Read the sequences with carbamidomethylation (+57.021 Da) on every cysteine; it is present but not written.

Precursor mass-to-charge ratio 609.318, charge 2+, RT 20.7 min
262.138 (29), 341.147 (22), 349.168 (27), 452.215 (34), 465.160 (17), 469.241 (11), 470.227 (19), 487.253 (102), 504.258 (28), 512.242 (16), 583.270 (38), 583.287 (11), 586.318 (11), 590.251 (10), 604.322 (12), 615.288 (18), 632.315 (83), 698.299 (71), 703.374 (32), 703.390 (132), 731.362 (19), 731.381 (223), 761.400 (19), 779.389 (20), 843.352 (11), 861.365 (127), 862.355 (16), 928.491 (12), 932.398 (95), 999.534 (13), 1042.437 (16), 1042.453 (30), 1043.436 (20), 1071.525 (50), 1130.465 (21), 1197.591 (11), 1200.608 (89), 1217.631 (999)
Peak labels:
1217.63,p
731.38,b6
703.39,a6
487.25,y4
632.32,b5
1071.53,b9
262.14,y2
504.26,b4
341.15,int(PQD)
470.23,y4-NH3
615.29,b5-NH3
604.32,a5
586.32,y5
469.24,y4-H2O
Proposed sequence: RFAEQVPQDK (confidence 0.99)
Modifications: none
Elemental formula: C53H84N16O17
Calculated mass: 1216.6200 Da
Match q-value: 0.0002
Source protein: Trigger factor (D1631_06480, A0A3M7LB21)
Taxon: Chryseobacterium nematophagum
Measured neutral mass: 1216.621 Da

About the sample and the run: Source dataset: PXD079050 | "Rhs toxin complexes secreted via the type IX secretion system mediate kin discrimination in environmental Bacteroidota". Material from Chryseobacterium nematophagum was analysed. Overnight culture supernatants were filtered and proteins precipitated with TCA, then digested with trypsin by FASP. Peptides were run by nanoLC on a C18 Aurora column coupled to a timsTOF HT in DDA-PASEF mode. Experimental condition: material: culture supernatant (secreted proteins); genotype: wild type; time: overnight culture; extract: TCA precipitation. Proteins were proteolysed with trypsin. MS instrument: timsTOF HT.